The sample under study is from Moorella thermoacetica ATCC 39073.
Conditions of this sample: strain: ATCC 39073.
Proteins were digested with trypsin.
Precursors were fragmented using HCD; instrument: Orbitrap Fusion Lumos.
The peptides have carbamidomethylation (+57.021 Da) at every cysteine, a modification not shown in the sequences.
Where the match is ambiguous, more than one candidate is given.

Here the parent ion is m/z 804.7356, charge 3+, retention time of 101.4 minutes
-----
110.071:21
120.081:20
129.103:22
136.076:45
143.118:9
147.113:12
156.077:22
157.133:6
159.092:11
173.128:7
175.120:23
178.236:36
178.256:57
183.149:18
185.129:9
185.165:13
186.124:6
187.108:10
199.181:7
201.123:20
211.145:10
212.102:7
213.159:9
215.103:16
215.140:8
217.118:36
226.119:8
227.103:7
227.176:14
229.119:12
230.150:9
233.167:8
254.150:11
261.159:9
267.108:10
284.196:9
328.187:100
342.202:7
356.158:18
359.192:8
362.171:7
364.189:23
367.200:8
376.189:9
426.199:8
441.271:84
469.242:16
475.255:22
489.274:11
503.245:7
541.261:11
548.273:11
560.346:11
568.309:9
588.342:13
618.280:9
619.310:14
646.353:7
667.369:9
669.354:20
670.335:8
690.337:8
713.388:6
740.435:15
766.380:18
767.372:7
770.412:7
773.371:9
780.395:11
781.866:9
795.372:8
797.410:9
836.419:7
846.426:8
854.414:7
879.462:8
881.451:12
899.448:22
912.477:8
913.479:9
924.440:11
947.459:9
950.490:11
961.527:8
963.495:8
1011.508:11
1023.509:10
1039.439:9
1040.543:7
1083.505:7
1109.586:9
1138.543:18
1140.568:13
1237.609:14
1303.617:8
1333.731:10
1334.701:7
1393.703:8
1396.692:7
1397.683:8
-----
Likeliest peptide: TKEPGSLGEPLYEDVQTVLAEH
Assignment confidence: very strong
Mods: none | Theoretical neutral mass: 2411.1856 Da | Explained intensity: 23% | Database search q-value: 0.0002 | Neutral mass: 2411.185 Da | Specificity: one end was not made by the enzyme | Residues whose order the peaks leave open: T1-K2, P4-L7, P10-L11, Y12-E13, D14-V15, A20-E21
Fragment matches:
Imm-H 110.07
Imm-Y 136.08
y1 156.08
y4-H2O 2+ 226.12
b2 230.15
y2-H2O 267.11
internal VLA 284.20
y3 356.16
b3 359.19
y4 469.24
internal PGSLGE 541.26
y5 568.31
internal PLYED 618.28
y6 669.35
b7 713.39
b8 770.41
y7-NH3 780.40
y7 797.41
y8-NH3 879.46
b9 899.45
y9 1011.51
y20-NH3 2+ 1083.51
b11 1109.59
y11 1303.62